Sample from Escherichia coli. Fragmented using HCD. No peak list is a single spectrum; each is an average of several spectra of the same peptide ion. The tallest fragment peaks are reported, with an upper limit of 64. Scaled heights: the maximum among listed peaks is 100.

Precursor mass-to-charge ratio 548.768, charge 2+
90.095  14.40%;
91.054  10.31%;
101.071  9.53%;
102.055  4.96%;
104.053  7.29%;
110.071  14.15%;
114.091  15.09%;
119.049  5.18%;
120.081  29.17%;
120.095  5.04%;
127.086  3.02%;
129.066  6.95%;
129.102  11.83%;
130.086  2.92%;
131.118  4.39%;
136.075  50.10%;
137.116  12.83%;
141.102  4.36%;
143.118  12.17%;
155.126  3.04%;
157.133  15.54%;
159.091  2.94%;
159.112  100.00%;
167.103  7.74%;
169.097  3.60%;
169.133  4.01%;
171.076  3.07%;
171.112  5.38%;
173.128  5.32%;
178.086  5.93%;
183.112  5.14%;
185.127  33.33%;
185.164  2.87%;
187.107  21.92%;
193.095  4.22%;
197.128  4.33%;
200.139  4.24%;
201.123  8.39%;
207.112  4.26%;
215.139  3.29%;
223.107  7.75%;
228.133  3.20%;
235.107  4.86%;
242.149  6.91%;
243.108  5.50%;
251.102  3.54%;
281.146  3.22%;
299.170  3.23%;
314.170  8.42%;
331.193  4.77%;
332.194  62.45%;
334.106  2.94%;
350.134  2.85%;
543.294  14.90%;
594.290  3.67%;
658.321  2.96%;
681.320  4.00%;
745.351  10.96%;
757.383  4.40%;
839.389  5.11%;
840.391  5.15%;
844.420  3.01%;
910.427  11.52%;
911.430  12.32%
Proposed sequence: SVAGTSFDFR(+10) (0.99)
Molecular formula: C42[13C]6H71N9[15N]4O16; Calculated monoisotopic mass: 1095.5224 Da; Protein: Aldose 1-epimerase (galM, P0A9C3); Location: 214-223; Order not shown by the fragments: S1-V2, G4-T5, F7-D8
Peak annotations: 101.071 int(AG-CO), 120.081 Imm-F, 129.066 int(AG), 143.118 int(VA-CO), 159.112 a2, 169.097 b2-H2O, 171.112 int(VA), 185.127 y1, 187.107 b2, 207.112 int(SF-CO), 228.133 int(VAG), 235.107 int(SF), 332.194 y2, 350.134 int(SFD), 594.290 y4, 681.320 y5, 839.389 y7, 840.391 y7+i, 910.427 y8, 911.430 y8+i